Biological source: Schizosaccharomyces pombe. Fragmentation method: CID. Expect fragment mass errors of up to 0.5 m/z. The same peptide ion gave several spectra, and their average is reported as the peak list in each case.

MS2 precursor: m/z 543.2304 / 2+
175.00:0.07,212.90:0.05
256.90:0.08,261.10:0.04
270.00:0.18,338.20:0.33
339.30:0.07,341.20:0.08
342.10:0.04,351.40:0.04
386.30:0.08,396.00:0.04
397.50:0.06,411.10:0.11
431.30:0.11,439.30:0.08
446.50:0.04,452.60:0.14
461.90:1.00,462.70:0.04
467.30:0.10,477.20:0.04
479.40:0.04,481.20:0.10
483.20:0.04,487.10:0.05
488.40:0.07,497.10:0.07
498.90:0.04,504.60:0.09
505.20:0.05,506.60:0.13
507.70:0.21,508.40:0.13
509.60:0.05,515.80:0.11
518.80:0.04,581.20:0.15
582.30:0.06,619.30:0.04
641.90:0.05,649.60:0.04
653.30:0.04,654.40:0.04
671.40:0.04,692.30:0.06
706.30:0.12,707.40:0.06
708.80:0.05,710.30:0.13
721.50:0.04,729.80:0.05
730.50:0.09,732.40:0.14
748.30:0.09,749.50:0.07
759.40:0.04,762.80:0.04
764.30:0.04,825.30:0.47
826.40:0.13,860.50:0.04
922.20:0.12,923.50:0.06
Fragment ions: {"175.00": "y1+ +R", "338.20": "y2+ +Y", "467.30": "y3+ +E", "581.20": "y4+ +N", "710.30": "y5+ +E", "825.30": "y6+ +D", "461.90": "y7++ +P", "261.10": "b2+ +YP", "505.20": "b4+ +DE", "619.30": "b5+ +N", "748.30": "b6+ +E", "692.30": "y5-H2O+", "487.10": "b4-H2O+", "477.20": "a4+", "582.30": "y4+ 13C", "826.40": "y6+ 13C"}
Likeliest peptide: YPDENEYR
P(correct): 0.99
Could also be: -
Modifications: none | Protein match: Putative zinc protease mug138 (mug138, O14077) | Residues: 81-88 | Taxon: Schizosaccharomyces pombe | Residues whose order the peaks leave open: none